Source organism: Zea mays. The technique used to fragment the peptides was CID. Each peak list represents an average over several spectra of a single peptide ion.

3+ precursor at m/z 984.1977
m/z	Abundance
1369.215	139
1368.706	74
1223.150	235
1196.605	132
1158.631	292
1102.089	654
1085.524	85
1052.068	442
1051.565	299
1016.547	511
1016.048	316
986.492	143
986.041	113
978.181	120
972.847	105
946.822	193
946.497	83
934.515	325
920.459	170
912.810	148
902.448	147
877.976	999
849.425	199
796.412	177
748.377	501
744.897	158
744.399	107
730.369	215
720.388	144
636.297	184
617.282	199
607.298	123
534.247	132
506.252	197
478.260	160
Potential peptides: {"LTSGFEITAYIPGIGHNLQEHSVVLVR": 0.90}
PTMs: none
Molecular formula: C134H212N36O39
Calculated monoisotopic mass: 2949.5712 Da
Matched intensity: 87%
Backbone bonds with an ion: 10 of 26
Taxon: Zea mays
Interpreted peaks: {"a5": 478.260, "b5": 506.252, "b6-H2O": 617.282, "a7": 720.388, "b7-H2O": 730.369, "y13++": 744.399, "y13++ M+1": 744.897, "b7": 748.377, "b8": 849.425, "y16++": 877.976, "b9-H2O": 902.448, "y25+++": 912.810, "b9": 920.459, "y17++": 934.515, "y26+++": 946.497, "y26+++ M+1": 946.822, "parent-H2O+++": 978.181, "y18++": 1016.048, "y18++ M+1": 1016.547, "y19++": 1051.565, "y19++ M+1": 1052.068, "y20++": 1102.089, "y21++": 1158.631, "b11": 1196.605, "y22++": 1223.150, "y25++": 1368.706, "y25++ M+1": 1369.215}